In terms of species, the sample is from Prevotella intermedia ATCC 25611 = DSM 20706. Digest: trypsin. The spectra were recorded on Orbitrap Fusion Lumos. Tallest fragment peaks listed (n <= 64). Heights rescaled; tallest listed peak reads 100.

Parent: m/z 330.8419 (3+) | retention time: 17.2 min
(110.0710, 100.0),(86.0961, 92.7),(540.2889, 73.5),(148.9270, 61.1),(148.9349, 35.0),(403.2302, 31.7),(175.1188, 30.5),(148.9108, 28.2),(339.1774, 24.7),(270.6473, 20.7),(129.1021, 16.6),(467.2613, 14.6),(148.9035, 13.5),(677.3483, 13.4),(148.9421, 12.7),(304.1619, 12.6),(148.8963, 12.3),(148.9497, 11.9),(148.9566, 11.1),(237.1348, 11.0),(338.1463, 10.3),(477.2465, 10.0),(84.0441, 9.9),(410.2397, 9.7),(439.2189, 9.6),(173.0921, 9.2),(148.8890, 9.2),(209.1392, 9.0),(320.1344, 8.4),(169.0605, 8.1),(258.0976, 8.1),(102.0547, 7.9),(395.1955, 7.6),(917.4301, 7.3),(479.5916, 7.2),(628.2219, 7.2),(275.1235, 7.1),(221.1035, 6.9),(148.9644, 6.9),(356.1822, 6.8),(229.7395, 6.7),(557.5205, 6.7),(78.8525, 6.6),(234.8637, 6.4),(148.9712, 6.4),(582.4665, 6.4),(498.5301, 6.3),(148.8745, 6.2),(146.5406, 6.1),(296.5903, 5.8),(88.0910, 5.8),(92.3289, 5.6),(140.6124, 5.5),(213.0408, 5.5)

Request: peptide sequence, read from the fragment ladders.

The neutral mass calculated from the precursor m/z 330.8419 and charge 3+ is 989.504 Da.

In the y series, reading runs from the C-terminus and begins at water plus a proton (19.018):
y1 175.1188: +156.1010 = R
y2 304.1619: +129.0431 = E
y3 403.2302: +99.0683 = V
y4 540.2889: +137.0587 = H
y5 677.3483: +137.0594 = H
Between the last y ion and the whole peptide (MH+): 313.16 = residues not identified by this step

These singly charged ions give only part of the sequence: [313.16 Da]HHVER.

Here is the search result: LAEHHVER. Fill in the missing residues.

The gap of 313.16 is LAE, calculated 313.164.
Calculated mass 989.504 Da; observed 989.504 Da.

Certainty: high
Assigned peaks: 110.0710 immonium H | 86.0961 immonium L/I | 540.2889 y4 | 403.2302 y3 | 175.1188 y1 | 339.1774 y5++ | 270.6473 y4++ | 677.3483 y5 | 304.1619 y2 | 237.1348 internal-HV | 338.1463 internal-AEH | 84.0441 immonium E-H2O | 439.2189 y7++ | 209.1392 internal-HV-CO | 320.1344 internal-AEH-H2O | 102.0547 immonium E | 275.1235 internal-HH